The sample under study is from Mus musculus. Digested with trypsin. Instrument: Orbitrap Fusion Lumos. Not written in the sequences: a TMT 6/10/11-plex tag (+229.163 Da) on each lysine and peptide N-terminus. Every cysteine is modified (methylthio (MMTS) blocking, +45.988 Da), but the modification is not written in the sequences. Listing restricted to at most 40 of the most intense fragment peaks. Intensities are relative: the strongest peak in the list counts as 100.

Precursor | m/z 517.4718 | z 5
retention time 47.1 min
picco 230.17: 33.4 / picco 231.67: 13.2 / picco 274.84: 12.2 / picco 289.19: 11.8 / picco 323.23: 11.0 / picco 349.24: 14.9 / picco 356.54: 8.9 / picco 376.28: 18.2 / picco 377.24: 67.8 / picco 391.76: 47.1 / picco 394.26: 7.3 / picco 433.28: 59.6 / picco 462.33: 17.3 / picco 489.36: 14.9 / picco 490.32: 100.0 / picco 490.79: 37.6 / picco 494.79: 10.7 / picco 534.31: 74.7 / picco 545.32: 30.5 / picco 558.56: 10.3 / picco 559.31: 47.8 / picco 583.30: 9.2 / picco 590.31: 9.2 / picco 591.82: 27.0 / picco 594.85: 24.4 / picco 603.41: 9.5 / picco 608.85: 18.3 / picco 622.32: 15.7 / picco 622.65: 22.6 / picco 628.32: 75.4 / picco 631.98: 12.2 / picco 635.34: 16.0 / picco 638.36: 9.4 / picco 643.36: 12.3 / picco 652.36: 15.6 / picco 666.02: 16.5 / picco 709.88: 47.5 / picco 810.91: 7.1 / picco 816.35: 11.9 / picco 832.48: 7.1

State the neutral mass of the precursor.
The value is 2582.323 Da, the product of (m/z − 1.00728) and 5.

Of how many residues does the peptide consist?
17 residues in total.

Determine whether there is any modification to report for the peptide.
Yes, namely phosphorylation on T13.

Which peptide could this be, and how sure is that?
FIINDREVSDSDT[Phospho]HRIK
Confidence in the match: very high

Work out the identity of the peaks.
  376.28 y(1)
  489.36 y(2)
  323.23 y(3)++
  391.76 y(4)++
  583.30 y(7)++
  377.24 b(1)
  490.32 b(2)
  603.41 b(3)
  832.48 b(5)
  494.79 b(6)++
  559.31 b(7)++
  608.85 b(8)++
  652.36 b(9)++
  709.88 b(10)++
  810.91 b(12)++
  433.28 y(5)-H3PO4++
  490.79 y(6)-H3PO4++
  534.31 y(7)-H3PO4++
  591.82 y(8)-H3PO4++
  635.34 y(9)-H3PO4++
  643.36 b(9)-H2O++
  349.24 a(1)
  462.33 a(2)
  230.17 cleaved tag

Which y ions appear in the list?
y1, y2, y3, y4 and y7.

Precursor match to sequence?
The error is -1.3 ppm, given a calculated m/z of 517.4725.

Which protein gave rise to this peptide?
Myomesin 2 (Myom2, Q14BI5), residues 1049 to 1065.

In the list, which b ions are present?
b1, b2, b3, b5, b6, b7, b8, b9, b10 and b12.